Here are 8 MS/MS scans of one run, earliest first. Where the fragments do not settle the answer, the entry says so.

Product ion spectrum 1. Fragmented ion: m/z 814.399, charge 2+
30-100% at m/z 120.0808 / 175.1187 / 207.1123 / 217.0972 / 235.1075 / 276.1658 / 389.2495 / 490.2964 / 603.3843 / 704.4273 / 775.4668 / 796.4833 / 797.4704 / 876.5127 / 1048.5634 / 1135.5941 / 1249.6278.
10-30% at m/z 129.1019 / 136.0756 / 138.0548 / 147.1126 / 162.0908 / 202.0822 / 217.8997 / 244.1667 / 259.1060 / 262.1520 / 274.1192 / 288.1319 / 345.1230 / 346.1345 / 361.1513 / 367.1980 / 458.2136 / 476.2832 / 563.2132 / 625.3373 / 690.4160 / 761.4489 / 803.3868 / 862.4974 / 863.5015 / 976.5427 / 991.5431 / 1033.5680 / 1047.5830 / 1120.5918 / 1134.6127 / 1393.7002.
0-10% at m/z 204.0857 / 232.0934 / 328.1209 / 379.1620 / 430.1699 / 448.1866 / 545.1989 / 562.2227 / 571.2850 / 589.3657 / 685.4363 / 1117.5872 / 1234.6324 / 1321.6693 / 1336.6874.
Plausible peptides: {"AYGSHC(pam)YALFLSPK": "45%"}
Ion assignments: {"immonium F": 120.0808, "y6": 704.4273, "y7": 775.4668, "y10": 1249.6278, "b2": 235.1075, "b2-H2O": 217.0972, "a2": 207.1123, "immonium Y": 136.0756, "b3-H2O": 274.1192, "y2": 244.1667, "y12": 1393.7002, "y1-H2O": 129.1019, "y1": 147.1126, "b4-H2O": 361.1513, "y11": 1336.6874, "b4": 379.1620}

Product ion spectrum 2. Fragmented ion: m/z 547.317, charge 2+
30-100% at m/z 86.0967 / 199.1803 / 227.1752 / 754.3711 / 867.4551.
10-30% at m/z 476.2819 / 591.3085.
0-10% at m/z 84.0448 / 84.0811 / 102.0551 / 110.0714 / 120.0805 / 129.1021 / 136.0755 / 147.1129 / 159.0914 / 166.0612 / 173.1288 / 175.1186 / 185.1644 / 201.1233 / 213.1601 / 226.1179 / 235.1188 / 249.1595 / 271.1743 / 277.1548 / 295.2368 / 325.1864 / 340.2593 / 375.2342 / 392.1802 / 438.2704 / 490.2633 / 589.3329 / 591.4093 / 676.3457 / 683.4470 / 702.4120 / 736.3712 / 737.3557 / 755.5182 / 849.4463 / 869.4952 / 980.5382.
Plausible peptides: {"ILLYS(fo)STLR": "90%"}
Ion assignments: {"immonium L/I": 86.0967, "a2": 199.1803, "b2": 227.1752, "y6": 754.3711, "y7": 867.4551, "y4": 476.2819, "y5": 591.3085, "LY-CO internal": 249.1595, "immonium Y": 136.0755, "y1": 175.1186, "y8": 980.5382, "b3": 340.2593, "LY internal": 277.1548, "y7-H2O": 849.4463, "y2-NH3": 271.1743, "LYS(fo) internal": 392.1802}

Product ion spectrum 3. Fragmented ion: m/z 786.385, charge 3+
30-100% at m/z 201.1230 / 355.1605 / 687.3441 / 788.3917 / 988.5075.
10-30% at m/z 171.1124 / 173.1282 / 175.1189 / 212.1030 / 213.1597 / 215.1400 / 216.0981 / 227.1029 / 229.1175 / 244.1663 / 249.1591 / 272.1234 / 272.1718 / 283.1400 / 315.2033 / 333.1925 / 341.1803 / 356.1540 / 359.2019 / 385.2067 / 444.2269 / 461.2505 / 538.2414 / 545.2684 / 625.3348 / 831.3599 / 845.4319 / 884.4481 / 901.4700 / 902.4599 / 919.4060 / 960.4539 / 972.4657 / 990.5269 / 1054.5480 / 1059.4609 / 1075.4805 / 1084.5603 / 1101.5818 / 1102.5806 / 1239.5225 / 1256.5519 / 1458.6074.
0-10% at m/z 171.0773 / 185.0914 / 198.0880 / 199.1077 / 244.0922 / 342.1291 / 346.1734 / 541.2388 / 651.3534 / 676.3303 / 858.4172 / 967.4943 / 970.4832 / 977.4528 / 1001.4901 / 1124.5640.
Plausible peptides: no peptide assigned

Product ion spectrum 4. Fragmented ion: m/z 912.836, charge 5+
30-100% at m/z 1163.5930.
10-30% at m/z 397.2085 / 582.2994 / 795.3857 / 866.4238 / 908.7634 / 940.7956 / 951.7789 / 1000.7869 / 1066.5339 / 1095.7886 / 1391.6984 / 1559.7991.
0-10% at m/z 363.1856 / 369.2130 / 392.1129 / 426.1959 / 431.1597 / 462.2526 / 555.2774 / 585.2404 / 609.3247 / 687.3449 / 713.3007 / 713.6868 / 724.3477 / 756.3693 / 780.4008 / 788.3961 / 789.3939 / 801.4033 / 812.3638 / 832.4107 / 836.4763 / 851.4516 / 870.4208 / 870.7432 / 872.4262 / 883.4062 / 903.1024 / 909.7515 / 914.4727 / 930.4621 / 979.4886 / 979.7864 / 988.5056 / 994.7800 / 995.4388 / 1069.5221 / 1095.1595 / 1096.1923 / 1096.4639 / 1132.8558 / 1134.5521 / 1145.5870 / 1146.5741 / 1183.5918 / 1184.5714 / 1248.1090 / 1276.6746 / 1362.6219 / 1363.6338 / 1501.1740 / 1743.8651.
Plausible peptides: {"(ac)-LKEC(cam)C(cam)EKPLLEKSHC(cam)IAEVENDEM(ox)PADLPSLAADFVESK": "25%", "LK(ac)EC(cam)C(cam)EKPLLEKSHC(cam)IAEVENDEM(ox)PADLPSLAADFVESK": "5%", "LKEC(cam)C(cam)EKPLLEK(ac)SHC(cam)IAEVENDEM(ox)PADLPSLAADFVESK": "5%"}
Ion assignments, taking the likeliest candidate: {"y11": 1163.5930, "y8": 866.4238, "y11++": 582.2994, "y7": 795.3857, "y13": 1391.6984, "y10": 1066.5339, "y15": 1559.7991, "PADL internal": 397.2085, "y15++": 780.4008, "PSLA internal": 369.2130, "y6": 724.3477, "y13-H2O++": 687.3449, "b18++": 1134.5521, "y5": 609.3247, "y12": 1276.6746, "y11-H2O": 1145.5870, "M(ox)PAD internal": 431.1597, "DEM(ox) internal": 392.1129, "y3": 363.1856, "b21+++": 870.7432, "PSLAAD internal": 555.2774, "b17+++": 713.6868, "b24++": 1501.1740, "y4": 462.2526, "y11-NH3": 1146.5741}

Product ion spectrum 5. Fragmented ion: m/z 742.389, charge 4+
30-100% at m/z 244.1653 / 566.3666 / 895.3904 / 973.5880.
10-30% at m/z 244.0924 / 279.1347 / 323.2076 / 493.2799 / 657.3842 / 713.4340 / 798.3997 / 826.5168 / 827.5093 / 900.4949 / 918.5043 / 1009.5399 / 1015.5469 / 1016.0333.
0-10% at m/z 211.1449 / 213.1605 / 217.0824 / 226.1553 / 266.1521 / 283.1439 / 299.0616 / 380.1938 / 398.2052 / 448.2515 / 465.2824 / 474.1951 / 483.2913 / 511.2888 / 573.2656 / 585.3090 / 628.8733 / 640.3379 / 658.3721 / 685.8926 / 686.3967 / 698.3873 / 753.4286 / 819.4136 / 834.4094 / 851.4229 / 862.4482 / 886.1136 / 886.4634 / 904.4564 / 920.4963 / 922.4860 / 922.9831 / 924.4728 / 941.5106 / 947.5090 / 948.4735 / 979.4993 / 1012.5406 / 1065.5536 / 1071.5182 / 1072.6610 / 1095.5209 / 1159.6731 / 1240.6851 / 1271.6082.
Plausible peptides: {"VPLADM(ox)PHAPIGLYFDTVADKIHSVSR picked at isotope +1": "80%"}
Ion assignments: {"y18++": 1009.5399, "y9": 1012.5406, "y8-NH3": 924.4728, "y5": 585.3090, "y4": 448.2515, "y16++": 904.4564, "y8": 941.5106, "y23+++": 862.4482, "b9": 948.4735, "y6": 698.3873, "y14++": 819.4136, "y24+++": 886.1136}

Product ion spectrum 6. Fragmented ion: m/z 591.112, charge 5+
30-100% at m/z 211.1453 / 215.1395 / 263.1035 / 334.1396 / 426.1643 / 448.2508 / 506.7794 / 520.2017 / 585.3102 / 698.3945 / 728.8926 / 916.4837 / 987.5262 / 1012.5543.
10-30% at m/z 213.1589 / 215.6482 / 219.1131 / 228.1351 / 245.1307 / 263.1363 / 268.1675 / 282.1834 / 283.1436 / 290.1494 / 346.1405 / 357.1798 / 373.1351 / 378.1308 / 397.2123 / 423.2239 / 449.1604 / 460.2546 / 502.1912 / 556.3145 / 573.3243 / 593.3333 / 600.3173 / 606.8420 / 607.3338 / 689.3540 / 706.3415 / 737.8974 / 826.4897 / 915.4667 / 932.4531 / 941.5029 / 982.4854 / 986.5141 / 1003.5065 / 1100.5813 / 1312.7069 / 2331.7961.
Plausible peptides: {"VPLADMPHAPIGLYFDTVADKIHSVSR picked at isotope +2": "90%"}
Ion assignments: {"y5": 585.3102, "y6": 698.3945, "y4": 448.2508, "y9++": 506.7794, "y9": 1012.5543, "YFD internal": 426.1643, "PLA internal": 282.1834, "PIG internal": 268.1675, "b12++": 600.3173, "y11++": 606.8420, "b13": 1312.7069, "y10++": 556.3145, "y7": 826.4897}

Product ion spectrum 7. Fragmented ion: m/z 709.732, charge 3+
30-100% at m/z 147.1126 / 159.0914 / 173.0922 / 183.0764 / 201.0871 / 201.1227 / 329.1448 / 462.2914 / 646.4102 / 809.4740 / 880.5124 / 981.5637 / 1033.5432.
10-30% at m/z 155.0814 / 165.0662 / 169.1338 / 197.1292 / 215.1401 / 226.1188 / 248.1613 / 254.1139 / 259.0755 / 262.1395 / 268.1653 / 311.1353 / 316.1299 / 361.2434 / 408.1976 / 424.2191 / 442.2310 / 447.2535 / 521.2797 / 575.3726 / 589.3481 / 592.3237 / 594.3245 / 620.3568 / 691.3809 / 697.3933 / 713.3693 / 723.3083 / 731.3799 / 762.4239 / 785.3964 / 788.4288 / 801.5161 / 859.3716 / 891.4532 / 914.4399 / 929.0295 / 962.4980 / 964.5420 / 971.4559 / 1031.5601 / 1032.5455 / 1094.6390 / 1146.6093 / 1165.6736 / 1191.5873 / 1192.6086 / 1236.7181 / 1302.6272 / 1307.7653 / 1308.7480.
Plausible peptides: {"(ac)-ASAGLLGAHAAAITAYALTLTK": "85%"}
Ion assignments: {"b12": 1033.5432, "b2-H2O": 183.0764, "b4": 329.1448, "y9": 981.5637, "a2": 173.0922, "y7": 809.4740, "y8": 880.5124, "b2": 201.0871, "y1": 147.1126, "y4": 462.2914, "y6": 646.4102, "y11": 1165.6736, "y9-NH3": 964.5420, "b3-H2O": 254.1139, "y3": 361.2434, "b11": 962.4980, "y2": 248.1613, "y13": 1307.7653, "y5": 575.3726, "y10": 1094.6390, "b7-H2O": 594.3245, "y12": 1236.7181, "b4-H2O": 311.1353, "IT-H2O internal": 197.1292, "b5": 442.2310, "IT internal": 215.1401, "b13": 1146.6093, "b5-H2O": 424.2191, "b10": 891.4532}

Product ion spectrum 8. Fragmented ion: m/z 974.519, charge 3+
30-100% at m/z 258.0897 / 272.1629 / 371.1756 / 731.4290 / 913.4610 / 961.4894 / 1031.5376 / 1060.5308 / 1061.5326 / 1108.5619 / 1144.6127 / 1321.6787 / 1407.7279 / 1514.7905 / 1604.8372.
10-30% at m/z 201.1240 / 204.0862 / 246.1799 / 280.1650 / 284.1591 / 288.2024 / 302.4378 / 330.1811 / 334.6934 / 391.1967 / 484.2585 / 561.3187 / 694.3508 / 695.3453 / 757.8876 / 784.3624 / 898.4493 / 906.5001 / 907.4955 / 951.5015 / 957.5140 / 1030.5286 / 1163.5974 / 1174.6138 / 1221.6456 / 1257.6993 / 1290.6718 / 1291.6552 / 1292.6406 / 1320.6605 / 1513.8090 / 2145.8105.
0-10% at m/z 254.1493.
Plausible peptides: {"GLYGIKDDVFLSVPC(cam)ILGQN(deam)GISDLVK": "85%"}
Ion assignments: {"y14": 1514.7905, "y10": 1031.5376, "b9": 961.4894, "PC(cam)I internal": 371.1756, "PC(cam) internal": 258.0897, "b10": 1108.5619, "b13": 1407.7279, "y5-H2O++": 272.1629, "y11": 1144.6127, "y7": 731.4290, "LS internal": 201.1240, "b12-H2O": 1290.6718, "PC(cam)IL internal": 484.2585, "y12": 1257.6993, "b12-NH3": 1291.6552, "y5": 561.3187, "y14++": 757.8876, "SVP internal": 284.1591, "b4": 391.1967, "y17++": 907.4955, "b11": 1221.6456, "y2": 246.1799}

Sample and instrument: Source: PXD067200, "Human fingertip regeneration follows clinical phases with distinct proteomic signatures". The sample originates from Homo sapiens. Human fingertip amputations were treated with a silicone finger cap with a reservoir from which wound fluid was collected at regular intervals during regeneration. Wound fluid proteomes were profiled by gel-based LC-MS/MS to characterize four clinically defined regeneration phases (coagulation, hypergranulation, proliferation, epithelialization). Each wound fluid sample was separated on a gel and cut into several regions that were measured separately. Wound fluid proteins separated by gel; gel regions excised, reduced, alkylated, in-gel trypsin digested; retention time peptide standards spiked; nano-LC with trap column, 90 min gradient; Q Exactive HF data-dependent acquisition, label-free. The sample: material: wound fluid; clinical group: fingertip amputation wound; treatment: silicone finger cap. The digesting enzyme was trypsin. Instrument used: Q Exactive HF.